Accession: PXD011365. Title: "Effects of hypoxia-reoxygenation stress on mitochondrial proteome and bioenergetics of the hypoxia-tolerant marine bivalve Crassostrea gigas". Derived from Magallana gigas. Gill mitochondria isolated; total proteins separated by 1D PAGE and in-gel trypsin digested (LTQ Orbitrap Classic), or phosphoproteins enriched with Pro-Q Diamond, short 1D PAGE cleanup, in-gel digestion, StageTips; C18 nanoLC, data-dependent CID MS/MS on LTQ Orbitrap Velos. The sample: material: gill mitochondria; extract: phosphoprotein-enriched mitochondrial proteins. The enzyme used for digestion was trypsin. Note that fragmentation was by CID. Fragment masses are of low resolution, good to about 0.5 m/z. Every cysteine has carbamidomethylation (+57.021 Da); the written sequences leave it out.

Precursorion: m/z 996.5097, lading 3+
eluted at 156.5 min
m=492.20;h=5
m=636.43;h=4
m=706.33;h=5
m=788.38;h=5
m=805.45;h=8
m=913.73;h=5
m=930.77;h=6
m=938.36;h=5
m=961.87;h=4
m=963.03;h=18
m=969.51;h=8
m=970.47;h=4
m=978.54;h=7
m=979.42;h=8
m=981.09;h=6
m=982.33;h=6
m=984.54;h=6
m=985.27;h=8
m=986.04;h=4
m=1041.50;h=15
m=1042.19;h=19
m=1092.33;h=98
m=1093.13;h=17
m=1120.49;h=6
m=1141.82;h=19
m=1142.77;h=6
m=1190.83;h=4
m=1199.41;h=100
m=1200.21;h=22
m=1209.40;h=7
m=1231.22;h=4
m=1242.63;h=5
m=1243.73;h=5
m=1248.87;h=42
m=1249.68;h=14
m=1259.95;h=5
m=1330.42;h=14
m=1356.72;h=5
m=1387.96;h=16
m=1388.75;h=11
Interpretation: VNDYVDVTTGPLLESTYHLFQFTVTK
Chance of being right: 0.90
Modifications: none
Backbone bonds with an ion: 7 of 25
Protein match: TGS domain-containing protein (A0A8W8KTS4)
Residues the ladder does not order: V1-D3, T9-Y17, H18-K26
Fragment annotation: 1120.49 y9 | 1041.50 y18²⁺ | 1092.33 y19²⁺ | 1141.82 y20²⁺ | 1199.41 y21²⁺ | 1248.87 y22²⁺ | 1330.42 y23²⁺ | 492.20 b4 | 706.33 b6 | 805.45 b7 | 788.38 b7-NH3 | 1387.96 y24²⁺ or b13